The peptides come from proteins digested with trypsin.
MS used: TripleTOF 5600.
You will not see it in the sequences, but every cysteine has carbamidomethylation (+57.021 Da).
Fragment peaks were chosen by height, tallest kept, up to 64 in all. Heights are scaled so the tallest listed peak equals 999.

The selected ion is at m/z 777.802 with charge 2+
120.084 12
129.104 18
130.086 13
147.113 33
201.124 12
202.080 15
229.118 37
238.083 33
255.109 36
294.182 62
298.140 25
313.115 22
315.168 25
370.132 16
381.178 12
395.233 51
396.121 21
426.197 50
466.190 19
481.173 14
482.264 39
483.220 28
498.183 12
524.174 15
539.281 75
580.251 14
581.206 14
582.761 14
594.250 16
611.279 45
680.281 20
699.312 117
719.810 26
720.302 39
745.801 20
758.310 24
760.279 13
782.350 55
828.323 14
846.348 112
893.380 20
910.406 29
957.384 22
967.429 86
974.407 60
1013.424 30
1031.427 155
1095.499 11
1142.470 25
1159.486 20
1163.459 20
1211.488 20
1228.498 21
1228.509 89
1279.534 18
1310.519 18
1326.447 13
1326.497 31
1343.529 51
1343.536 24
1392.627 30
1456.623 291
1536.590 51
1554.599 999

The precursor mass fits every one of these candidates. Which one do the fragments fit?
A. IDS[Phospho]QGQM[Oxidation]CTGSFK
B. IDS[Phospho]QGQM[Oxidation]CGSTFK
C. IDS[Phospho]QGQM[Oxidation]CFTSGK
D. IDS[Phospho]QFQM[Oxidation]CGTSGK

Candidate B. How many b and y ions does each candidate match? 14 for A, 16 for B, 13 for C and 8 for D.

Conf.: confident, 99%
Interpreted peaks:
147.113 y1
294.182 y2
395.233 y3
482.264 y4
539.281 y5
699.312 y6
846.348 y7
974.407 y8
1031.427 y9
1159.486 y10
580.251 y10^2+
1326.497 y11
229.118 b2
396.121 b3
524.174 b4
581.206 b5
129.104 y1-H2O
130.086 y1-NH3
782.350 y7-CH4SO
828.323 y7-H2O
910.406 y8-CH4SO
957.384 y8-NH3
967.429 y9-CH4SO
1013.424 y9-H2O
1142.470 y10-NH3
1228.509 y11-H3PO4
1343.536 y12-H3PO4
298.140 b3-H3PO4
426.197 b4-H3PO4
483.220 b5-H3PO4
611.279 b6-H3PO4
758.310 b7-H3PO4
1163.459 b11-H3PO4
1310.519 b12-H3PO4
201.124 a2
745.801 parent-CH4SO^2+
1554.599 parent
120.084 imm. F